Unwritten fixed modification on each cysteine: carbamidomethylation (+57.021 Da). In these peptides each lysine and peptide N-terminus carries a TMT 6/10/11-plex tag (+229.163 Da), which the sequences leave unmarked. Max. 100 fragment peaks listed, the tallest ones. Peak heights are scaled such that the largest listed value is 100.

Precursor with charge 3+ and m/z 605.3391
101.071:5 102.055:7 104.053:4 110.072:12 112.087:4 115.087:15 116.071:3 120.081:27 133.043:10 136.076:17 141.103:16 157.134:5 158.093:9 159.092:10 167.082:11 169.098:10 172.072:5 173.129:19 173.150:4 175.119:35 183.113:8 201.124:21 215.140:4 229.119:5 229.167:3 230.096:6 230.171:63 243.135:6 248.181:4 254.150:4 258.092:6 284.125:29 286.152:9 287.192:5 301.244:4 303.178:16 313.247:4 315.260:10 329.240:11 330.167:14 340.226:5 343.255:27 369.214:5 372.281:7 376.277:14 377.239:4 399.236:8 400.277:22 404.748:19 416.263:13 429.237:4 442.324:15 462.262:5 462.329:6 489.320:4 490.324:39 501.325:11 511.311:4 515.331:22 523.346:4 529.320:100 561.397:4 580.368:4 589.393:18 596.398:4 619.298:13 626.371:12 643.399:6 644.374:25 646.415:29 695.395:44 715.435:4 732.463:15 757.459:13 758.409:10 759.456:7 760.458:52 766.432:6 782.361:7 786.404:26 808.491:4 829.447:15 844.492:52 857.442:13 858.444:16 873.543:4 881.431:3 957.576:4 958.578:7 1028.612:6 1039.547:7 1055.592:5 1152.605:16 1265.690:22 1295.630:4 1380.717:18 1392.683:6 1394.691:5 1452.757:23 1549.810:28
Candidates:
#1 GLEPCAISIEVLGAR (99%)
Modified residues: only the fixed ones
Matched intensity: 40%
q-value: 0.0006
From protein: 1-phosphatidylinositol 4,5-bisphosphate phosphodiesterase gamma-1 (PLCG1, P19174)
Residues: 1084-1098
Residues whose order the peaks leave open: G13-A14
Assignments: 529.320 b3; 230.171 whole tag; 844.492 y8; 175.119 y1; 786.404 b5; 644.374 y6; 400.277 b2; 515.331 y5; 303.178 y3; 829.447 a6; 330.167 internal SIE; 857.442 b6; 757.459 y7; 416.263 y4; 626.371 b4; 501.325 a3; 133.043 immonium C(cam); 758.409 a5; 286.152 y3-NH3; 158.093 y1-NH3; 399.236 y4-NH3; 102.055 immonium E; 1039.547 b8-H2O; 372.281 a2; 1028.612 y10; 287.192 b1; 957.576 y9; 429.237 y12³⁺; 112.087 immonium R-NH3; 511.311 b3-H2O

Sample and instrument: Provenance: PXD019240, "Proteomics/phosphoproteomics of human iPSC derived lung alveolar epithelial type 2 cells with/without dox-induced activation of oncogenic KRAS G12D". Sample species: Homo sapiens. The peptides come from proteins digested with trypsin. Measured on Q Exactive HF-X. Where isotope peaks gave a fragment's charge, it was converted to its singly charged m/z.